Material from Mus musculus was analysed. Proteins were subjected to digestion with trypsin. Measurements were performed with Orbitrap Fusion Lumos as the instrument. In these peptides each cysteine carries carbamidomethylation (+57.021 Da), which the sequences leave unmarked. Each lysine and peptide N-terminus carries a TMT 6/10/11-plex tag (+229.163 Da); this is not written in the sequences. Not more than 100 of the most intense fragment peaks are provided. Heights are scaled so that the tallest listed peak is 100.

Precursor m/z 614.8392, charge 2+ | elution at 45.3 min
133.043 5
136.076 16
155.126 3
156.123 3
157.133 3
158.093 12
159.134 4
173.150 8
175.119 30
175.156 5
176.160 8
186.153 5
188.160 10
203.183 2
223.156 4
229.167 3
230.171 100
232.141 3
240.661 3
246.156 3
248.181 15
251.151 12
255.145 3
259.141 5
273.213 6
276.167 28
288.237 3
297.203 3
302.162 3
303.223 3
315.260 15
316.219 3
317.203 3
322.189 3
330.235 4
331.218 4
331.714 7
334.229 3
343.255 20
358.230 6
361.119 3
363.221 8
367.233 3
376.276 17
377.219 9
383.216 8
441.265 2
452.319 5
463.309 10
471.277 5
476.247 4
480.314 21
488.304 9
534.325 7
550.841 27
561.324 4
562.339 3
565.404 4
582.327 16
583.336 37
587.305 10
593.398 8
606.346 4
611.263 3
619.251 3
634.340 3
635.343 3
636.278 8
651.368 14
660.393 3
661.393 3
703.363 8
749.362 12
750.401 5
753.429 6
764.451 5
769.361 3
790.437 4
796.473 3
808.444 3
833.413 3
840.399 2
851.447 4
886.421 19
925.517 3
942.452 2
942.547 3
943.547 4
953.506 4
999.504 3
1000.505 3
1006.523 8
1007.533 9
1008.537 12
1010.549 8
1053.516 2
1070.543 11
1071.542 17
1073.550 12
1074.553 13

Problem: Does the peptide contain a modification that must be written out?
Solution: No reportable modification.

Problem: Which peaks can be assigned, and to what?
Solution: 175.119 = y1 +R | 276.167 = y2 +T | 476.247 = y4 +AE | 636.278 = y5 +C | 749.362 = y6 +L | 886.421 = y7 +H | 343.255 = b1 +L | 480.314 = b2 +H | 593.398 = b3 +L | 753.429 = b4 +C | 377.219 = b4++ | 953.506 = b6 +AE | 158.093 = y1-NH3 | 259.141 = y2-NH3 | 619.251 = y5-NH3 | 315.260 = a1 | 452.319 = a2 | 565.404 = a3 | 925.517 = a6 | 361.119 = internal CAE | 133.043 = imm(C(cam)) | 230.171 = intact tag

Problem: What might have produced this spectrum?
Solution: LHLCAETR
Match confidence: confident
Next best: n/a

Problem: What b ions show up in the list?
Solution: b1, b2, b3, b4 and b6.

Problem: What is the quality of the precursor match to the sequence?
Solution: That is an error of +3.4 ppm, since the calculated m/z is 614.8371.

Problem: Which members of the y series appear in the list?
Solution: y1, y2, y4, y5, y6 and y7.

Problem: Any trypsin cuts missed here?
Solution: The peptide contains none.